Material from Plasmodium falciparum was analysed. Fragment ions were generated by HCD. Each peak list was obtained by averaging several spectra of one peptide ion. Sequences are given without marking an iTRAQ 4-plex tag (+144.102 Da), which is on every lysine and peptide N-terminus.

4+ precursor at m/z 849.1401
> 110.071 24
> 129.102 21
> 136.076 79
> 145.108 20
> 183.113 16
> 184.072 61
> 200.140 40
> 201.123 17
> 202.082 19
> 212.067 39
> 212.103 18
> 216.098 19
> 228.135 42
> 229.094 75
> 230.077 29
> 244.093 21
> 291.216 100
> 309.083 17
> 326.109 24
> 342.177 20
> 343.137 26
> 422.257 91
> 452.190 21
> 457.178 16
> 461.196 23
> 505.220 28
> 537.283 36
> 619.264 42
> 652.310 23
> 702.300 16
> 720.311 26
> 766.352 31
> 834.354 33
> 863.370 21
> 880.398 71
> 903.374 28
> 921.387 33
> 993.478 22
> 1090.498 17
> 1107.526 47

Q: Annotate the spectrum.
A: 291.216 (y1), 422.257 (y2), 537.283 (y3), 652.310 (y4), 766.352 (y5), 880.398 (y6), 993.478 (y7), 1107.526 (y8), 505.220 (b3), 619.264 (b4), 720.311 (b5), 834.354 (b6), 921.387 (b7), 863.370 (y6-NH3), 1090.498 (y8-NH3), 702.300 (b5-H2O), 903.374 (b7-H2O), 183.113 (internal SL-H2O), 184.072 (internal NS-H2O), 200.140 (internal LN-CO), 201.123 (internal SL), 202.082 (internal NS), 216.098 (internal NT), 228.135 (internal LN), 229.094 (internal NN), 230.077 (internal ND), 342.177 (internal LNN), 343.137 (internal NNN), 457.178 (internal NNNN), 145.108 (tag ion)

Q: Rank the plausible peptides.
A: DMNNTNSLNNNNINNNNNININNDDMK [secure, 99%]